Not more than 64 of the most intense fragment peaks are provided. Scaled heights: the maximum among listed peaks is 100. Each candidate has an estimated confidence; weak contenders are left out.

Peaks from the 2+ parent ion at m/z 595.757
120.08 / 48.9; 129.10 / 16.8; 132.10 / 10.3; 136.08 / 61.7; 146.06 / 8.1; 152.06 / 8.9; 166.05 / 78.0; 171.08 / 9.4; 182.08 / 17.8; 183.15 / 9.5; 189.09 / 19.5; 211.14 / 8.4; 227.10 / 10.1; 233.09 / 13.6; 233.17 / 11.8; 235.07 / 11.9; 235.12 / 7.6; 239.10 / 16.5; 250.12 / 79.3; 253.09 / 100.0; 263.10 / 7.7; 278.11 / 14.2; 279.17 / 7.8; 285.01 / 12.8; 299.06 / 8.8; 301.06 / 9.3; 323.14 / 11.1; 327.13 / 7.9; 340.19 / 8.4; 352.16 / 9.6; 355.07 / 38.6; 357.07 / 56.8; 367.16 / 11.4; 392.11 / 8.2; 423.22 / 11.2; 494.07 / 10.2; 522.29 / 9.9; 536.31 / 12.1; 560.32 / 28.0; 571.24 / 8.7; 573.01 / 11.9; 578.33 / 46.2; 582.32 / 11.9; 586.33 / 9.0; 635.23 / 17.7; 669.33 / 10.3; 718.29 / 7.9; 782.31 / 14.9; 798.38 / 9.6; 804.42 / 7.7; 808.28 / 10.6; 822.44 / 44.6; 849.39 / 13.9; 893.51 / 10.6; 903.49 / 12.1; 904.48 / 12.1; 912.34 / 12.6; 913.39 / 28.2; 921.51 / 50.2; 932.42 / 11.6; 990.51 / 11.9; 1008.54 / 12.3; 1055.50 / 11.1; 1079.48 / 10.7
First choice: NYDEM[+15.9949]KDFI (toss-up, 60%) or NYDEM[+15.9949]KDFL (toss-up, 40%)
These differ only by I and L, which have the same mass.
Observed mass: 1189.499 Da
Assigned peaks, taking the likeliest candidate:
ion	m/z
imm F	120.08
y1	132.10
imm Y	136.08
a2	250.12
b2	278.11
y2	279.17
internal DEM[+15.9949]	392.11
y4	522.29
y5	669.33
y6	798.38
b7	912.34
y7	913.39

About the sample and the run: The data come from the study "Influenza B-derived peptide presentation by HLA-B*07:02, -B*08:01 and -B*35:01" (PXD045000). In terms of species, the sample is from Homo sapiens. The sample: strain: C1R.B*35:01; material: B-lymphoblastoid cells; genotype: transfected with HLA-B*35:01; treatment: uninfected; extract: HLA class I peptides immunopurified with W6/32 antibody; fraction: pool 6. A protease was not used on the sample before the peptides were measured. The instrument used was Q Exactive.